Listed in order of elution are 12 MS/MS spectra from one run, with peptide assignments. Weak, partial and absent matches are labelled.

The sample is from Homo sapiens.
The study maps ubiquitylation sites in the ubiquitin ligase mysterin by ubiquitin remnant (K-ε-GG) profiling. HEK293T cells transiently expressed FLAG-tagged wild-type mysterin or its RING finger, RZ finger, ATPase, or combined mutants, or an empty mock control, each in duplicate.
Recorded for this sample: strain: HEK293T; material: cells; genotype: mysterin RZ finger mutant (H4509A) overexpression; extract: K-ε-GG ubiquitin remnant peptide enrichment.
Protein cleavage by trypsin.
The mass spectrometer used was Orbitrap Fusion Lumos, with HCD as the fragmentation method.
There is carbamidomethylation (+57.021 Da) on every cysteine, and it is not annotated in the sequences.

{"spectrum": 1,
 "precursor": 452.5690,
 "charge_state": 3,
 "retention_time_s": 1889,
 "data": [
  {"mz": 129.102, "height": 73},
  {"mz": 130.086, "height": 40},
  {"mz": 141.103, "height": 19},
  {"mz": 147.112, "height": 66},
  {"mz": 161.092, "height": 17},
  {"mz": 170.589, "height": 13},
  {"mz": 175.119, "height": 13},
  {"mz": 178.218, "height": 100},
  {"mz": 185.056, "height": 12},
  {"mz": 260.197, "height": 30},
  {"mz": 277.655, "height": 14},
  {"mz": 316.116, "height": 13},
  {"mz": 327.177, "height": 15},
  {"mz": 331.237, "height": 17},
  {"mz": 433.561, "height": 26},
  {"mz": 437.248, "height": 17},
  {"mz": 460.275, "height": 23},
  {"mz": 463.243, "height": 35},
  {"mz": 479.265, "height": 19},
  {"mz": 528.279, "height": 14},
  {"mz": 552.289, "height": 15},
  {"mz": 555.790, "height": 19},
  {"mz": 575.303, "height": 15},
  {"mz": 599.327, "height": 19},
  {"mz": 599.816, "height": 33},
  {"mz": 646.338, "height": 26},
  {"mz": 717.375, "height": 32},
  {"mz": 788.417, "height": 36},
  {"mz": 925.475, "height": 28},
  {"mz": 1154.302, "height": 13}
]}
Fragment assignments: y1-H2O (129.10) | y1 (147.11) | y1-NH3 (130.09) | y8 (788.42) | y9 2+ (463.24) | y7 (717.38) | y2 (260.20) | y9 (925.48) | y6 (646.34) | y4 (460.28) | y3 (331.24) | a2 (161.09) | y5 (575.30) | int. ADE (316.12)
Candidate: TSK(gg)HAAADEALK
Probability: 0.99
PTMs: a diglycine remnant of ubiquitin on K3; Error: +0.8 ppm; Share of listed intensity explained: 56%; Cleavages seen: 9 of 11; Taxon: Homo sapiens; Stretches of unproven order: T1-K3

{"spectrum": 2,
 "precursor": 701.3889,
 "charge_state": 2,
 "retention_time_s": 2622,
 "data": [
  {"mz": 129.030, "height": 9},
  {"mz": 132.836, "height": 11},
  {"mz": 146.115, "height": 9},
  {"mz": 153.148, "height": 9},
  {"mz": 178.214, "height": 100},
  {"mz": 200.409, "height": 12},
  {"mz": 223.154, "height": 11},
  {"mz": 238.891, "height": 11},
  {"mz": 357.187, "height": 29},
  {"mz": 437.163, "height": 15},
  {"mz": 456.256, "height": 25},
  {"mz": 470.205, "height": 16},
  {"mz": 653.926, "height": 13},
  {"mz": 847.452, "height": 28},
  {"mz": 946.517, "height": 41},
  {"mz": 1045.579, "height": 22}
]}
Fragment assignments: y9 (946.52) | b3 (357.19) | y8 (847.45) | b4 (456.26) | y10 (1045.58)
Candidate: GGK(gg)VVLDQTGVSK
Probability: 0.90
PTMs: a diglycine remnant of ubiquitin on K3; Error: +0.6 ppm; Share of listed intensity explained: 40%; Cleavages seen: 3 of 12; Taxon: Homo sapiens; Stretches of unproven order: G1-K3, L6-K13

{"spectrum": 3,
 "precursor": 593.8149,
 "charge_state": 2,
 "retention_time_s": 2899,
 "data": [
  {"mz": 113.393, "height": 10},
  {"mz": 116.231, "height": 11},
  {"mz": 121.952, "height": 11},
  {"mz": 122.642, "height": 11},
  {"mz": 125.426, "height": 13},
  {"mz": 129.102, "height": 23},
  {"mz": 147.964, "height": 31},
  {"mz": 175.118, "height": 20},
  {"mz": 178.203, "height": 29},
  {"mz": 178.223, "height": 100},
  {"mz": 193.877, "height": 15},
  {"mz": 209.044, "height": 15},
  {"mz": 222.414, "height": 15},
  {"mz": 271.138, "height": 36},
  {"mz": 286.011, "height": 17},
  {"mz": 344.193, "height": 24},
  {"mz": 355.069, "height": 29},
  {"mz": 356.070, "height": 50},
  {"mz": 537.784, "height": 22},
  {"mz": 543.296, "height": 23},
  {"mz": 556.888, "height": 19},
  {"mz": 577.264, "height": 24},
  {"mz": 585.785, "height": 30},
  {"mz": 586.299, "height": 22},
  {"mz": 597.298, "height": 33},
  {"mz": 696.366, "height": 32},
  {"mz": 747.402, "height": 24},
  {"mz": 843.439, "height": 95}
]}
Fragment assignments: y7 (843.44) | y5 (597.30) | y6 (696.37) | b2 (344.19) | y8 2+ (543.30) | y1 (175.12)
Candidate: TK(gg)FVSFTSR
Probability: 0.99
PTMs: a diglycine remnant of ubiquitin on K2; Error: +0.9 ppm; Share of listed intensity explained: 29%; Cleavages seen: 5 of 8; Taxon: Homo sapiens; Stretches of unproven order: S5-S8

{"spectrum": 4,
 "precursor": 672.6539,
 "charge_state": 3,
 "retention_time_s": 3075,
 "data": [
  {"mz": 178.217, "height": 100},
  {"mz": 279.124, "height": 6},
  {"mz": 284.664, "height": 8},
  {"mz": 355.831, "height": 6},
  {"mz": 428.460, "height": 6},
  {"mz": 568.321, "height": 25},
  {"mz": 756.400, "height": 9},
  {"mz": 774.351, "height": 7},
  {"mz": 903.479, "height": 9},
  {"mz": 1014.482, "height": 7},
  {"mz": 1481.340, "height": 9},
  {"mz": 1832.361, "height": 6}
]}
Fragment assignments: y5 (568.32) | y7 (756.40) | y8 (903.48) | y5 2+ (284.66)
Candidate: YSEEQK(gg)AYFSTPPAQR
Probability: 0.60
Next best: something else (confidence 0.40)

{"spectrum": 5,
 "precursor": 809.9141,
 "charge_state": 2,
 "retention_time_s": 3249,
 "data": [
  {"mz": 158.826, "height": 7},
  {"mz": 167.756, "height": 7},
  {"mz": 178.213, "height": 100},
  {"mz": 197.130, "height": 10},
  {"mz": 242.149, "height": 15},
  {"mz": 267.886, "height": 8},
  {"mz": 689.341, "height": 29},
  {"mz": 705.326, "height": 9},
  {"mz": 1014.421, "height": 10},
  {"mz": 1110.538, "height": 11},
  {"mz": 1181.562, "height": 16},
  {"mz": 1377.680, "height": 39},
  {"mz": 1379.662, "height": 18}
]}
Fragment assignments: y10 (1377.68) | y10 2+ (689.34) | y8 (1181.56) | b2 (242.15) | y7 (1110.54) | int. PV (197.13) | y5 (705.33)
Candidate: IQPVAK(gg)YDWEQK
Probability: 0.90
PTMs: a diglycine remnant of ubiquitin on K6; Error: -0.9 ppm; Share of listed intensity explained: 46%; Cleavages seen: 4 of 11; Taxon: Homo sapiens; Stretches of unproven order: I1-Q2, P3-V4, K6-Y7, D8-K12

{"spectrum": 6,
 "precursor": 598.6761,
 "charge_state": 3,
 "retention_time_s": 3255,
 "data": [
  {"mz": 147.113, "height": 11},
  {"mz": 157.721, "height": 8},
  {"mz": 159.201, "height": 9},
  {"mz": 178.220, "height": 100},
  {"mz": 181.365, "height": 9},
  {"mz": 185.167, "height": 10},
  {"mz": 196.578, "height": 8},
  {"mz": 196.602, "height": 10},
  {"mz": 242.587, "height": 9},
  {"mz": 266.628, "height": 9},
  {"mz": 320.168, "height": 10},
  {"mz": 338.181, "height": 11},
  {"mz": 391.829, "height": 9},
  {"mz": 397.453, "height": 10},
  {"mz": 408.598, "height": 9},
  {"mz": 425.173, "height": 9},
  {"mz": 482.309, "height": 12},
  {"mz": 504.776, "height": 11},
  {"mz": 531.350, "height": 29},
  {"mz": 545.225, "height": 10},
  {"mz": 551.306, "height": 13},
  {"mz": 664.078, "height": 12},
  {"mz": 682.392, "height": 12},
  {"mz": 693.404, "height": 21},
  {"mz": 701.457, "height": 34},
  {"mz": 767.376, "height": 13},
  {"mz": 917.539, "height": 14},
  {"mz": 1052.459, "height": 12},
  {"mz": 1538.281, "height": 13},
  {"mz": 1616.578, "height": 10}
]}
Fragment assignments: y7 (701.46) | y5 (531.35) | b5 (693.40) | y9 (917.54) | y11 2+ (551.31) | y1 (147.11) | b3 (338.18) | b3-H2O (320.17)
Candidate: LSHLK(gg)PSSEGLAIVTK
Probability: 0.90
PTMs: a diglycine remnant of ubiquitin on K5; Error: +1.0 ppm; Share of listed intensity explained: 32%; Cleavages seen: 6 of 15; Taxon: Homo sapiens; Stretches of unproven order: L1-H3, L4-K5, P6-S7, S8-E9, G10-L11, A12-T15

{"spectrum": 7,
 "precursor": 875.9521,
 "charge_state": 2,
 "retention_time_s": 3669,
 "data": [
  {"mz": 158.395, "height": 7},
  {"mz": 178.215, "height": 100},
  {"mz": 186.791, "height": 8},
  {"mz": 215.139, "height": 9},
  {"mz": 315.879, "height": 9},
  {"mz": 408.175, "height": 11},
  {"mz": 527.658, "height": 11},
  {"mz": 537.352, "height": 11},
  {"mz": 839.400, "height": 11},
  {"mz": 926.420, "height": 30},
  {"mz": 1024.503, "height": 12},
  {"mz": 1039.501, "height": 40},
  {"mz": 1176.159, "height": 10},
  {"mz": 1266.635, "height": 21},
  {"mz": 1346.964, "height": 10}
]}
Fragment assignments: y9 (1039.50) | y8 (926.42) | y11 (1266.64) | y7 (839.40) | a2 (215.14)
Candidate: IEK(gg)NILSSADYVER
Probability: 0.90
PTMs: a diglycine remnant of ubiquitin on K3; Error: -0.0 ppm; Share of listed intensity explained: 37%; Cleavages seen: 4 of 13; Taxon: Homo sapiens; Stretches of unproven order: I1-K3, N4-I5, S8-R14

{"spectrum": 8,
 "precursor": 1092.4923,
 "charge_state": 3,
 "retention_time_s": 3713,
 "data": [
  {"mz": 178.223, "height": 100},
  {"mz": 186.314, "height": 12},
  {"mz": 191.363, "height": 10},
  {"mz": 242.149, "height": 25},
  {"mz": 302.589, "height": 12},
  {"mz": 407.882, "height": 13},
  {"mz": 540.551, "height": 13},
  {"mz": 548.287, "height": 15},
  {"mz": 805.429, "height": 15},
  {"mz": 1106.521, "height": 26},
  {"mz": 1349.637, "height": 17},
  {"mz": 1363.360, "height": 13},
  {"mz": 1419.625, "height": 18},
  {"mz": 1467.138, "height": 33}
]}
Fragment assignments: y26 2+ (1467.14) | y10 (1106.52) | b2 (242.15) | y4 (548.29) | y7 (805.43)
Candidate: QLTPPEGSSK(gg)SEQDQAENEGEDSAVLMER
Probability: 0.60
Next best: something else (confidence 0.40)

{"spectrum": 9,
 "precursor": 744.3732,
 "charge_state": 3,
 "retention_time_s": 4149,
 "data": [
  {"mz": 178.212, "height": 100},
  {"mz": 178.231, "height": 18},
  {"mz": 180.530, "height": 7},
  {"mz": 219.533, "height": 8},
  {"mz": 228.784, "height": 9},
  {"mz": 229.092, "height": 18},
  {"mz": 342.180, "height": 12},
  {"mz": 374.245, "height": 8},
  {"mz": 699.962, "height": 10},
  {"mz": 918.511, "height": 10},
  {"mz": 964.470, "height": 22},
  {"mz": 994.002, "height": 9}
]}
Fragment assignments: y8 (964.47) | b2 (229.09) | b3 (342.18) | y3 (374.25)
Candidate: NNIQAK(gg)QNLENVFDDVQK
Probability: 0.60
Next best: something else (confidence 0.40)

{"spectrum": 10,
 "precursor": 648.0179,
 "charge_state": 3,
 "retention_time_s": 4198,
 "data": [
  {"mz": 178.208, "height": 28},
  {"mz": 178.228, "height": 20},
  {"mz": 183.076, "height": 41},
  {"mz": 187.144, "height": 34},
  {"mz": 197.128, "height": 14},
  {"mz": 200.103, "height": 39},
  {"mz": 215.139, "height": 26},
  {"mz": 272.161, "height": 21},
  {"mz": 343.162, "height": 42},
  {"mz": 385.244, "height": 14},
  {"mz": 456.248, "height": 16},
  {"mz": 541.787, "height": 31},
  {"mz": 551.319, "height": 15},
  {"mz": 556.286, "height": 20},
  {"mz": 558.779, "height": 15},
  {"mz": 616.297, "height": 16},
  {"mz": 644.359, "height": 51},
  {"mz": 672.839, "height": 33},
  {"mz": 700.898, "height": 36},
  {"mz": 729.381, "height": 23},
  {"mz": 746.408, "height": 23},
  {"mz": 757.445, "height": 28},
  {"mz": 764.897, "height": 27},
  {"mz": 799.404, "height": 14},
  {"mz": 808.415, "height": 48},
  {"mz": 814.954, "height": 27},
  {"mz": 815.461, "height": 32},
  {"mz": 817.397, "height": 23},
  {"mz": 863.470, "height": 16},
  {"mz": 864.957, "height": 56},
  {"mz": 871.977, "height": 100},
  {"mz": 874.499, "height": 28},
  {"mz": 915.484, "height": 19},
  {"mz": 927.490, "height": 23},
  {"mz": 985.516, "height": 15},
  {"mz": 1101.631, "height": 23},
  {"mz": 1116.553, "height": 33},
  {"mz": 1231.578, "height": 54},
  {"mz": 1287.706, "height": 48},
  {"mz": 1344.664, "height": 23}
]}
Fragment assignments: y13 2+ (871.98) | y9 2+ (644.36) | y9 (1287.71) | int. NDL (343.16) | b2-NH3 (183.08) | b2 (200.10) | y10 2+ (700.90) | y12 2+ iso1 (815.46) | y11 2+ (757.45) | y6 (874.50) | y12 2+ (814.95) | y5 (746.41) | y14-NH3 2+ (927.49) | y5-NH3 (729.38) | y8 (1101.63) | y13-NH3 2+ (863.47) | int. NDLI (456.25) | y8 2+ (551.32)
Candidate: AQNDLIWNIKDELK(gg)K
Probability: 0.70
Next best: AQNDLIWNIKDELKK(gg) (confidence 0.30)
The site of the modification is ambiguous.
Taxon: Homo sapiens

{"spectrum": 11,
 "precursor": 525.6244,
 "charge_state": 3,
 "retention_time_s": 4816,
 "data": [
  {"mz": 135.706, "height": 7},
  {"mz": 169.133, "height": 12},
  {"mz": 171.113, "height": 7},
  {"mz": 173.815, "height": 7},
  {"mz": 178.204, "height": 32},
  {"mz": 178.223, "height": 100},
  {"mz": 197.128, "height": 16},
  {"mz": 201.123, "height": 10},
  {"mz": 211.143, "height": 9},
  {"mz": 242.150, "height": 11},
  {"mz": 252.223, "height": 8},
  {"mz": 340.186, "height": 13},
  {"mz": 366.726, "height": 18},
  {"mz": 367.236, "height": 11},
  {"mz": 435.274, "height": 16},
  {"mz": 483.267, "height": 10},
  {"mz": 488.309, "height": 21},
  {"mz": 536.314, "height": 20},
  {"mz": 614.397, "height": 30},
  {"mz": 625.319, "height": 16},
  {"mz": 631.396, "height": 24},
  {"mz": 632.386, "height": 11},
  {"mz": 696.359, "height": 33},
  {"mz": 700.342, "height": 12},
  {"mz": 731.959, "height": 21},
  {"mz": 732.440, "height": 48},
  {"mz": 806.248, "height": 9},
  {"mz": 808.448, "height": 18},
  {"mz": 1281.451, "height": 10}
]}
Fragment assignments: y5 (732.44) | b7 (696.36) | y3 (536.31) | y5 2+ (366.73) | b6 (625.32) | int. PLE (340.19) | b2 (171.11)
Candidate: LGDPLEAFPVFK(gg)K
Probability: 0.70
Next best: LGDPLEAFPVFKK(gg) (confidence 0.20)
The site of the modification is ambiguous.
Taxon: Homo sapiens

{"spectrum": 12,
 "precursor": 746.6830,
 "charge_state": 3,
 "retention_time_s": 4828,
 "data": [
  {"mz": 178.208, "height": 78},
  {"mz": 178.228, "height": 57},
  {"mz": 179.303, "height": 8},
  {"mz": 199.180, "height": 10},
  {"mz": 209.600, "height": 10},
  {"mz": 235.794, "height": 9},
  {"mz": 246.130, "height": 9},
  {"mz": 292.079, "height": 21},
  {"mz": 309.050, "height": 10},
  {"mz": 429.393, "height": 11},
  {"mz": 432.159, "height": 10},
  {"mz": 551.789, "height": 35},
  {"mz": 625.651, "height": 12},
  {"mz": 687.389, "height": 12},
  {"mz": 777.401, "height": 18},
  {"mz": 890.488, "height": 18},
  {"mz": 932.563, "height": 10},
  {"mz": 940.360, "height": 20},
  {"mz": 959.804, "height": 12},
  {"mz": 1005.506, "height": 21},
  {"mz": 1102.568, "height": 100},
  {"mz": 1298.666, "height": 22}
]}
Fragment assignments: y8 (1102.57) | y8 2+ (551.79) | y10 (1298.67) | y7 (1005.51) | b2 (292.08) | b8 (940.36) | y6 (890.49) | y5 (777.40)
Candidate: MCISGFDEPVPDLCSLK(gg)R
Probability: 0.90
PTMs: a diglycine remnant of ubiquitin on K17; Error: -0.3 ppm; Share of listed intensity explained: 50%; Cleavages seen: 6 of 17; Taxon: Homo sapiens; Stretches of unproven order: M1-C2, I3-E8, P9-V10, C14-R18